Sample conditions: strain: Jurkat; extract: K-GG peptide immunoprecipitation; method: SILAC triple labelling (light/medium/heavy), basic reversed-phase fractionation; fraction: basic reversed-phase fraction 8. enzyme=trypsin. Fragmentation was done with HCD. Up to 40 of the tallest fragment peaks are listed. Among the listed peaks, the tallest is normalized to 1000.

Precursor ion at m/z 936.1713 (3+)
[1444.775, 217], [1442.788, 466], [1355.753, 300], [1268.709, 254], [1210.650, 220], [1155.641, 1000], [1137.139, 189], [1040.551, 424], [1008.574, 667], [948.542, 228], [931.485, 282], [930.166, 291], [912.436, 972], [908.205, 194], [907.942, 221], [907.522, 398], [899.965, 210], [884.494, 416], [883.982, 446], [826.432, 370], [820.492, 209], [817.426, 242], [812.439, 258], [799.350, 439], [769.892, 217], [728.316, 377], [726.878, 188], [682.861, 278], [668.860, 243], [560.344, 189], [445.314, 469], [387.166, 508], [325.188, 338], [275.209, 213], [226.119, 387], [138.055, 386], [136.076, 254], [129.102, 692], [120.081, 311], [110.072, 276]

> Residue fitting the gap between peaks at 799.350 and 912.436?
That is a gap of 113.086, so it matches leucine or isoleucine (L/I) (residue mass 113.084).

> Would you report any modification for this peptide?
Yes. Present: cyclisation to pyroglutamate on the N-terminus.

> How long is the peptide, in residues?
Number of residues: 25.

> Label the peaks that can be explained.
  1155.641 y10
  912.436 b8
  129.102 y1-H2O
  1008.574 y9
  387.166 b3
  445.314 y4
  1442.788 y13
  883.982 y16 2+
  799.350 b7
  907.522 y8
  226.119 internal-PQ
  728.316 b6
  826.432 b15 2+
  325.188 internal-PQV
  120.081 Imm-F
  1355.753 y12
  930.166 parent-H2O 3+
  682.861 b12 2+
  110.072 Imm-H
  1268.709 y11
  817.426 b15-H2O 2+
  769.892 b14 2+
  275.209 y2
  899.965 b16 2+
  820.492 y7
  560.344 y5
  1137.139 y21 2+

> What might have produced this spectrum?
[-17.0265]-QFQFGHALKPQVSSIFTSFLDGLKK [99%]

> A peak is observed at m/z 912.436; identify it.
The identity of the m/z 912.436 peak is b8: the first 8 residues (QFQFGHAL), charge 1+.

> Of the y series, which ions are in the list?
y2, y4, y5, y7, y8, y9, y10, y11, y12, y13, y16 and y21.

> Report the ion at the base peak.
That peak, m/z 1155.641, is y10: the last 10 residues (FTSFLDGLKK), charge 1+.